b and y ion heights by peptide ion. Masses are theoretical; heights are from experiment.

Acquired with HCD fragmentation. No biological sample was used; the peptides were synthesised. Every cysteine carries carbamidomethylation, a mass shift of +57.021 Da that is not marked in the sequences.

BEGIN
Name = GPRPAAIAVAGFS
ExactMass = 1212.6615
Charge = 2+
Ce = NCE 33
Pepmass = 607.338
1108.626 1 (b12)
961.558 100 (b11)
904.536 35 (b10)
833.499 45 (b9)
734.431 86 (b8)
663.394 24 (b7)
554.817 1 (b12 2+)
550.310 10 (b6)
481.283 9 (b11 2+)
480.245 2 (y5)
479.272 2 (b5)
452.772 17 (b10 2+)
417.253 56 (b9 2+)
381.177 9 (y4)
367.719 77 (b8 2+)
332.200 10 (b7 2+)
311.183 7 (b3)
310.140 6 (y3)
275.658 1 (b6 2+)
253.118 45 (y2)
155.081 1 (b2)
106.050 3 (y1)
END

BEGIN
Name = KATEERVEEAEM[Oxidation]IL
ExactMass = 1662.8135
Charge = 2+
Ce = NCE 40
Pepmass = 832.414
1419.642 5 (b12)
1272.607 85 (b11)
1143.564 36 (b10)
1072.527 60 (b9)
943.484 37 (b8)
814.442 9 (b7)
715.373 32 (b6)
710.325 19 (b12 2+)
636.807 100 (b11 2+)
572.286 84 (b10 2+)
559.272 8 (b5)
536.767 56 (b9 2+)
472.246 20 (b8 2+)
430.230 6 (b4)
392.221 7 (y3)
301.187 9 (b3)
245.186 33 (y2)
200.139 39 (b2)
132.102 17 (y1)
END

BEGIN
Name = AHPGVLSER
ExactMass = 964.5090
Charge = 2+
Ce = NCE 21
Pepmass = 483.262
791.405 1 (b8)
757.420 100 (y7)
660.367 2 (y6)
504.278 1 (y4)
462.246 1 (b5)
447.743 2 (y8 2+)
391.194 1 (y3)
379.214 9 (y7 2+)
363.178 1 (b4)
209.103 72 (b2)
175.119 1 (y1)
END